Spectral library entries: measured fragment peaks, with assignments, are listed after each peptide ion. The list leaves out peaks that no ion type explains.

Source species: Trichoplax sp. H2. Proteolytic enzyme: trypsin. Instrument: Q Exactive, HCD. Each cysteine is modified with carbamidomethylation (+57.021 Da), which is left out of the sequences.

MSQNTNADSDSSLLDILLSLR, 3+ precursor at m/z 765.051
173.13 77 internal SL-CO
175.12 357 y1
201.12 164 internal SL
229.12 79 internal LD
288.20 158 y2
342.20 127 internal LLD
375.24 608 y3
461.18 92 b4
488.32 825 y4
601.40 636 y5
714.49 177 y6
829.52 999 y7
862.32 116 b8
942.60 584 y8
1055.70 103 y9
1220.44 97 b12-H2O
1238.47 88 b12
Confidence: confident

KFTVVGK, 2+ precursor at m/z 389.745
72.08 324 V immonium
74.06 61 T immonium
84.08 999 K-NH3 immonium
101.11 18 a1
120.08 94 F immonium
129.10 653 y1-H2O
130.09 113 y1-NH3
147.11 171 y1
186.12 51 y2-H2O
187.11 24 y2-NH3
204.13 157 y2
303.20 108 y3
381.23 85 precursor-NH3^2
402.27 18 y4
458.28 27 b4-H2O
459.26 26 b4-NH3
503.32 99 y5
650.39 26 y6
Confidence: confident

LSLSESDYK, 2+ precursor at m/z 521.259
84.08 38 K-NH3 immonium
86.10 999 L/I immonium
129.10 64 y1-H2O
130.09 21 y1-NH3
136.08 53 Y immonium
147.11 41 y1
173.13 264 a2
183.11 46 b2-H2O
201.12 181 b2
217.08 23 internal SE
292.16 11 y2-H2O
296.20 36 b3-H2O
310.18 168 y2
419.14 33 internal SESD
425.20 22 y3
512.23 56 y4
641.28 50 y5
728.31 215 y6
841.39 146 y7
910.40 11 y8-H2O
928.43 104 y8
Confidence: confident